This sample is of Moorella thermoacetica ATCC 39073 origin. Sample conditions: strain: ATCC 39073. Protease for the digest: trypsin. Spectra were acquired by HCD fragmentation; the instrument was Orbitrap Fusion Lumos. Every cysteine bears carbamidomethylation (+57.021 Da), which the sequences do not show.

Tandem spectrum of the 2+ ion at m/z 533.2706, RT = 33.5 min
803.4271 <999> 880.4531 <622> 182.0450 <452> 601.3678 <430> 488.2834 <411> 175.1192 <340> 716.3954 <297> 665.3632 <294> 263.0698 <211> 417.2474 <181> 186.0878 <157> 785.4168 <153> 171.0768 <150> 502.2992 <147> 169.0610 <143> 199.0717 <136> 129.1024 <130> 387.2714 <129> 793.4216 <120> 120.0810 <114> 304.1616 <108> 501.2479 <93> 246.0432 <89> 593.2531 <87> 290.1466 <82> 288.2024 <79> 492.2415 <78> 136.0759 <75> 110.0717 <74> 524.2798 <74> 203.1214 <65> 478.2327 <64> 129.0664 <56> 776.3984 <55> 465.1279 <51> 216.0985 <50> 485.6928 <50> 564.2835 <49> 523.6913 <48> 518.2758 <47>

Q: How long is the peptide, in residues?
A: Its length is 9 residues.

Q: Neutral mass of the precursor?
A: By the relation M = (m/z − 1.00728) × 2, M is 1064.527 Da.

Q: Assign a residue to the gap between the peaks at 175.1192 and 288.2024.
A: Gap of 113.0832 observed, consistent with residue mass 113.0841 for leucine or isoleucine (L/I).

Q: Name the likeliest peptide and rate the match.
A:
  GQSQYDVLR (prob. 0.99)

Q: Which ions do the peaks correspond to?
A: y1 +R 175.12 | y2 +L 288.20 | y3 +V 387.27 | y4 +D 502.30 | y5 +Y 665.36 | y6 +Q 793.42 | y7 +S 880.45 | b2 +GQ 186.09 | y6-NH3 776.40 | b2-NH3 169.06 | imm. Y 136.08
Likely also present: DM(+15.99)SDLAIER (2+), giving b2 263.07 | y2 304.16 | y3 417.25 | b4 465.13 | y4 488.28 | y5 601.37 | y6 716.40 | y7 803.43